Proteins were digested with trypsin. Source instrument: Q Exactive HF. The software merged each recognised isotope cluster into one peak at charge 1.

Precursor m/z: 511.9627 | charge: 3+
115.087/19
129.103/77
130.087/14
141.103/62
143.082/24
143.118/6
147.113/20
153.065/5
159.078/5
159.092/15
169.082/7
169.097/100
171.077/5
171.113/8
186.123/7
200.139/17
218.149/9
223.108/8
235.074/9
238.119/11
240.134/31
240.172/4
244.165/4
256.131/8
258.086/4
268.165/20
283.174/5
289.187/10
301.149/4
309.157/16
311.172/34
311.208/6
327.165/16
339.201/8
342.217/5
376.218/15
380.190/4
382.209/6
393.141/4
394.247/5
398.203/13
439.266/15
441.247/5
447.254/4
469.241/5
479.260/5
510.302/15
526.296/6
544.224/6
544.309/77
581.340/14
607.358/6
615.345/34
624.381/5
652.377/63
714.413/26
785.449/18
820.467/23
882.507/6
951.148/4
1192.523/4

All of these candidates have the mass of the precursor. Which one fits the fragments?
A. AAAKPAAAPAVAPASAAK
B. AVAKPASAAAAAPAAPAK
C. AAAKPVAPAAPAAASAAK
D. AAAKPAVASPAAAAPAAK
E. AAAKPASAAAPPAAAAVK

Answer: A, AAAKPAAAPAVAPASAAK.

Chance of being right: 99%
Annotated peaks: y1 (147.11) | y2 (218.15) | y3 (289.19) | y4 (376.22) | y5 (447.25) | y6 (544.31) | y7 (615.35) | y8 (714.41) | y9 (785.45) | y10 (882.51) | b2 (143.08) | b4 (342.22) | b5 (439.27) | b6 (510.30) | b7 (581.34) | b8 (652.38) | b10 (820.47) | y1-H2O (129.10) | y1-NH3 (130.09) | y2-H2O (200.14) | y6-H2O (526.30) | a2 (115.09) | a3 (186.12) | a8 (624.38) | internal PA-CO (141.10) | internal AV-CO (143.12) | internal PA (169.10) | internal AV (171.11) | internal PAS-H2O (238.12) | internal PAA (240.13) | internal PAS (256.13) | internal PAV (268.17) | internal ASAA (301.15) | internal PAAA (311.17) | internal APAS (327.17) | internal APAV (339.20) | internal PASAA (398.20) | internal PAAAPA (479.26)